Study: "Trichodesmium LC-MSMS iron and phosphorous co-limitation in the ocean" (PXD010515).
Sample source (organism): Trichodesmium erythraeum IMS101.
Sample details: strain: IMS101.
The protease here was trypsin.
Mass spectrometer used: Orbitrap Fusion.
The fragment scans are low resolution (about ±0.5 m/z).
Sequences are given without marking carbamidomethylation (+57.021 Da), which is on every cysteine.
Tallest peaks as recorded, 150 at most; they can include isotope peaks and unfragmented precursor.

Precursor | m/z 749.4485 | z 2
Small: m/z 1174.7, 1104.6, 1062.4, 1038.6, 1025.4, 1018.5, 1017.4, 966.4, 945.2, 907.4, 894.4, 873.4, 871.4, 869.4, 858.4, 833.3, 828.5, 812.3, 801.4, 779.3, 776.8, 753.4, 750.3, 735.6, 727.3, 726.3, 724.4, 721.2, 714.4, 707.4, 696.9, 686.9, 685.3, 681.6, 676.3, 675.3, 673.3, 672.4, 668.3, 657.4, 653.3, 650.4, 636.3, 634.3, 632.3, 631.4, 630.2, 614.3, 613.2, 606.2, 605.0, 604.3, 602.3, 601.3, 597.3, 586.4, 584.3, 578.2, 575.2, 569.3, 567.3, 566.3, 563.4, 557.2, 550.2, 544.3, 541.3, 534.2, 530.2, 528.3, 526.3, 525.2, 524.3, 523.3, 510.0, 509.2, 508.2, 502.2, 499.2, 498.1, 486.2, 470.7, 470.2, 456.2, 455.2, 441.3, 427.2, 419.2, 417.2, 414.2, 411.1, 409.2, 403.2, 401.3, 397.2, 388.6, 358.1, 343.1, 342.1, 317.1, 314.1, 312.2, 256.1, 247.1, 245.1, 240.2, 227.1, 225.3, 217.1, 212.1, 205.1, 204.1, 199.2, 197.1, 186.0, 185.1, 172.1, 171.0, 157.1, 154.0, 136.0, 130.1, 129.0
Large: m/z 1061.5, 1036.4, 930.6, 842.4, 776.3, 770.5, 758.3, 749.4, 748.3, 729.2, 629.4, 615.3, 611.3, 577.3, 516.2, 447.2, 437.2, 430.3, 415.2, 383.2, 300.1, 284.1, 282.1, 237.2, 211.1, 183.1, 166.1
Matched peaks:
y2 +GK: 204.1
y3 +L: 317.1
y4 +L: 430.3
y6 +NI: 657.4
y7 +I: 770.5
y8 +C: 930.6
y9 +M: 1061.5
y10 +L: 1174.7
b2 +LI: 227.1
b4 +PL: 437.2
y1-H2O: 129.0
y5-NH3: 526.3
b4-H2O: 419.2
b5-H2O: 550.2
a2: 199.2
y9 M+1: 1062.4
Plausible peptides:
  LIPLMCINILLGK (high, 90%)
Modified residues: only the fixed ones | Elemental formula: C69H124N16O16S2 | Monoisotopic mass: 1496.8823 Da | Explained intensity: 12% | Bonds covered: 9 of 12 | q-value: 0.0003 | From protein: dTDP-glucose 4,6-dehydratase (Tery_0957, Q117H8) | Protein positions: 202-214 | Protein's organism: Trichodesmium erythraeum | Measured neutral mass: 1496.882 Da